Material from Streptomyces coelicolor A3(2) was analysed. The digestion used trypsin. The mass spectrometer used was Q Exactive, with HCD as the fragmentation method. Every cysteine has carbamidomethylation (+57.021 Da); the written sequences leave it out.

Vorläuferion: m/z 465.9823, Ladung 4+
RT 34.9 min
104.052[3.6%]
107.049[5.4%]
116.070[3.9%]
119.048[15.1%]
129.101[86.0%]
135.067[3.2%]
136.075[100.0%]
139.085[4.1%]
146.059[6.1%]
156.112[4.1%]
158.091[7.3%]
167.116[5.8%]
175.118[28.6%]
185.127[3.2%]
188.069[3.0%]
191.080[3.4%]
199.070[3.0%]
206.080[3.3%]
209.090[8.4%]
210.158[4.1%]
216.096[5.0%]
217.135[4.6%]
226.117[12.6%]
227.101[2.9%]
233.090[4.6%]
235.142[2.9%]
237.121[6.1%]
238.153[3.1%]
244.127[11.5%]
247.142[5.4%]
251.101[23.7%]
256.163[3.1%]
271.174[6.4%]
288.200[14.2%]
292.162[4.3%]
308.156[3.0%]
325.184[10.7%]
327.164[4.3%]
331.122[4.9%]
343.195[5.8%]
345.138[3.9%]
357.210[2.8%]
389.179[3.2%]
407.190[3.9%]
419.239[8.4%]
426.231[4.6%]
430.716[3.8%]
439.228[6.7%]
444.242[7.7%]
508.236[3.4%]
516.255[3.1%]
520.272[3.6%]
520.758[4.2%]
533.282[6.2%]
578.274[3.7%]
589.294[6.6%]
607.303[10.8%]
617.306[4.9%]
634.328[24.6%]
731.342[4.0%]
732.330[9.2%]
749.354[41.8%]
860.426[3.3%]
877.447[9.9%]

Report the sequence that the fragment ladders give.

Precursor (4+) at m/z 465.9823: neutral mass 1859.900 Da.

Reading the y ions from the C-terminus, with water plus a proton (19.018) as the start:
y1 175.118: +156.100 = R
y2 288.200: +113.082 = L/I
y3 419.239: +131.039 = M
y4 533.282: +114.043 = N
y5 634.328: +101.046 = T
y6 749.354: +115.026 = D
y7 877.447: +128.093 = K
The gap from the last y ion to the whole peptide (MH+) is 983.46, which corresponds to an open gap

From the N-terminus, the b series, with one proton (1.007) as its origin:
b2 244.127: +243.120 = a gap that could be D + K, or G + W, or R + S
b3 343.195: +99.068 = V
b4 444.242: +101.047 = T
b5 607.303: +163.061 = Y

Across the two ladders, b 607.303 to the complement of y 877.447: 377.16 = an open gap

The steps fix <243.120>VTY<377.16>KDTNMLR, where a mass stands for residues that they leave open. I and L are not distinguished.

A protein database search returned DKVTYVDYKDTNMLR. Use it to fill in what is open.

243.120 = DK (calculated 243.122)
377.16 = VDY (calculated 377.159)
Calculated mass 1859.909 Da; observed 1859.900 Da.

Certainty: confident
Peak identities: 175.118 -> y_1, 288.200 -> y_2, 419.239 -> y_3, 533.282 -> y_4, 634.328 -> y_5, 749.354 -> y_6, 877.447 -> y_7, 439.228 -> y_7++, 520.758 -> y_8++, 578.274 -> y_9++, 244.127 -> b_2, 343.195 -> b_3, 444.242 -> b_4, 607.303 -> b_5, 158.091 -> y_1-NH3, 271.174 -> y_2-NH3, 516.255 -> y_4-NH3, 617.306 -> y_5-NH3, 731.342 -> y_6-H2O, 732.330 -> y_6-NH3, 860.426 -> y_7-NH3, 430.716 -> y_7-NH3++, 226.117 -> b_2-H2O, 227.101 -> b_2-NH3, 325.184 -> b_3-H2O, 426.231 -> b_4-H2O, 589.294 -> b_5-H2O, 216.096 -> int. TN, 292.162 -> int. YK, 331.122 -> int. DTN, 407.190 -> int. DYK, 508.236 -> int. YKDT, 104.052 -> Imm-M, 136.075 -> Imm-Y